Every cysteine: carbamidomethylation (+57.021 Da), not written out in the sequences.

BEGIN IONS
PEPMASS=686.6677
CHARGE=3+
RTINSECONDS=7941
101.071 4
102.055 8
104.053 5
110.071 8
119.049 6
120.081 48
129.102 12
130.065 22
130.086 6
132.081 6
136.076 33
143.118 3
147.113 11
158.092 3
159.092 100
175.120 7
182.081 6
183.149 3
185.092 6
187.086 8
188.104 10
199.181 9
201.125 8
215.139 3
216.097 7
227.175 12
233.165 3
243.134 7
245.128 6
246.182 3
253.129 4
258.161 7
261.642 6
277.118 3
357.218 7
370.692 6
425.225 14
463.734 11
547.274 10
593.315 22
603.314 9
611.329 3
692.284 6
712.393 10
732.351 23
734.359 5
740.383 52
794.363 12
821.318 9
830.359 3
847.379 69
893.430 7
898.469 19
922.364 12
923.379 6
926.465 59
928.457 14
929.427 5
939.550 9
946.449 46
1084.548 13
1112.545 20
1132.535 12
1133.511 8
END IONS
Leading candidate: RGPNPAFWWVN[Deamidated]GQGDEVK 0.98
Error: +2.8 ppm
Cleavages seen: 11 of 17
Measured neutral mass: 2056.981 Da
Order not fixed by the main ion series: R1-N4, G12-Q13, G14-E16
Peak assignments: [(147.113, "y1"), (246.182, "y2"), (547.274, "y5"), (732.351, "y7"), (847.379, "y8"), (946.449, "y9"), (1132.535, "y10"), (425.225, "b4"), (261.642, "b5^2+"), (593.315, "b6"), (740.383, "b7"), (370.692, "b7^2+"), (926.465, "b8"), (463.734, "b8^2+"), (1112.545, "b9"), (129.102, "y1-18"), (130.086, "y1-17"), (357.218, "y3-18"), (830.359, "y8-17"), (929.427, "y9-17"), (253.129, "b5-17^2+"), (712.393, "a7"), (898.469, "a8"), (1084.548, "a9"), (101.071, "immonium Q"), (102.055, "immonium E"), (120.081, "immonium F"), (159.092, "immonium W")]

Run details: This one is from Homo sapiens. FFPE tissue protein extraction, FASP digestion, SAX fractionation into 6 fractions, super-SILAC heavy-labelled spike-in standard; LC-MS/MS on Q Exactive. Sample conditions: material: prostate tissue, FFPE radical prostatectomy; extract: whole cell protein extract, FASP digest; method: super-SILAC spike-in, SAX fractionation, Q Exactive. Proteolysis: trypsin. Fragmented using HCD.